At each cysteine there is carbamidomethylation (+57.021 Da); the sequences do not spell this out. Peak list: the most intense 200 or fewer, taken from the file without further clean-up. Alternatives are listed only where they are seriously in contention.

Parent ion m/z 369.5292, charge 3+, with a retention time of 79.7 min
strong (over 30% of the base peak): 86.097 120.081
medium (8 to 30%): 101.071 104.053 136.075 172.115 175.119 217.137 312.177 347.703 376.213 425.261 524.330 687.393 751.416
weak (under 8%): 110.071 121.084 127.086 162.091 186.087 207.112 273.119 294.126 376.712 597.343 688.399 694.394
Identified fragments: y1 +R 175.119; y2 +H 312.177; y3 +L 425.261; y4 +V 524.330; y5 +Y 687.393; a2 207.112; internal-GQ 186.087; internal-SGQ 273.119; immonium L/I 86.097; immonium Q 101.071; immonium H 110.071; immonium F 120.081; immonium Y 136.075; immonium F isotope 121.084; y5 isotope 688.399
Top hit: FSGQYVLHR
How sure: very high
Other possibilities: none
Elemental formula: C51H75N15O13
Calculated monoisotopic mass: 1105.5669 Da
Explained intensity: 71%
Bond coverage: 5 of 8
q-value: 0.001
From protein: Thioesterase putative domain-containing protein (PP_0262, Q88R72)
Position in protein: 143-151
Organism: Pseudomonas putida
Measured neutral mass: 1105.566 Da
Residues whose order the peaks leave open: F1-Q4

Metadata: The material is from Pseudomonas putida KT2440. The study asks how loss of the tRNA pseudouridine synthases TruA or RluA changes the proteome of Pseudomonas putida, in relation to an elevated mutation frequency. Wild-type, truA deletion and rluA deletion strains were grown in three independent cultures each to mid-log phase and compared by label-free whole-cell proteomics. The sample: strain: PaW85 (KT2440 isogenic); material: whole cells; genotype: rluA deletion; medium: M9 glucose + casamino acids; time: mid-log phase. Proteins were proteolysed with trypsin. Instrument used: LTQ Orbitrap XL.